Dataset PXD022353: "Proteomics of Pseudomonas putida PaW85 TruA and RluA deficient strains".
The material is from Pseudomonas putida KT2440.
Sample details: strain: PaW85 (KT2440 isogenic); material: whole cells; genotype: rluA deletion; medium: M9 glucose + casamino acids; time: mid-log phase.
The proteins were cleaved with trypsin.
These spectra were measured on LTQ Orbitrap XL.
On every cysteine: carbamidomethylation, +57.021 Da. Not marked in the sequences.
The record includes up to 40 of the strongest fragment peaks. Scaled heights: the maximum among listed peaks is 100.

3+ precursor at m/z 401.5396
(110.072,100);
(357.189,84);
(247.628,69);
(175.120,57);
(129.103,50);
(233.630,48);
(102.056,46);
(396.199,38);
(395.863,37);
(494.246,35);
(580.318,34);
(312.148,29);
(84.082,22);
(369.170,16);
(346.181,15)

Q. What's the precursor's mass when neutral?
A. 1201.597 Da, i.e. (m/z − 1.00728) × 3.

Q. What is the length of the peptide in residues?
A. Peptide length = 9 residues.

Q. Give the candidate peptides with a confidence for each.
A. RAEHENYKR (99%)

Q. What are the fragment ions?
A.
- immonium K-NH3, 84.082
- immonium E, 102.056
- immonium H, 110.072
- y1, 175.120
- b4++, 247.628
- b5++, 312.148
- y5-H2O++, 346.181
- b3, 357.189
- b6++, 369.170
- parent-NH3+++, 395.863
- parent-NH3+++ iso1, 396.199
- b4, 494.246
- y4, 580.318